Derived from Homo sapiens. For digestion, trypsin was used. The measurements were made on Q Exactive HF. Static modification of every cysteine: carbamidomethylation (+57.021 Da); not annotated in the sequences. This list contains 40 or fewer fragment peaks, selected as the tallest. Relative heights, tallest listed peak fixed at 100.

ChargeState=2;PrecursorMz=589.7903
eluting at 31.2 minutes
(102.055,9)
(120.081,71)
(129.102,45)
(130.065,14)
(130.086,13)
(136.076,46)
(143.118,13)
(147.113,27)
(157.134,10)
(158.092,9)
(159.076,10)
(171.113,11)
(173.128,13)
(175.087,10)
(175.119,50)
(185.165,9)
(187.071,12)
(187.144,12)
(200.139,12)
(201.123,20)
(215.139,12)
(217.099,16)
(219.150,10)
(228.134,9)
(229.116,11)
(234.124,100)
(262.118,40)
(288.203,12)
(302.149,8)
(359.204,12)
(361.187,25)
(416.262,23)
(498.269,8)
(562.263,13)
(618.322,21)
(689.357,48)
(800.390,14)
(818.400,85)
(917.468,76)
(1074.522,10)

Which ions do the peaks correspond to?
175.12 = y1+ +R; 288.20 = y2+ +I; 416.26 = y3+ +Q; 618.32 = y5+ +SD; 689.36 = y6+ +A; 818.40 = y7+ +E; 917.47 = y8+ +V; 262.12 = b2+ +NF; 361.19 = b3+ +V; 158.09 = y1-NH3+; 800.39 = y7-H2O+; 234.12 = a2+; 159.08 = internal-AS; 201.12 = internal-VE-CO; 229.12 = internal-VE; 102.06 = imm(E); 120.08 = imm(F)

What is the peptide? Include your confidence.
  NFVEASDQIR (0.99)

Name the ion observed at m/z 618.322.
The peak at m/z 618.322 is y5+: the last 5 residues (SDQIR), charge 1+.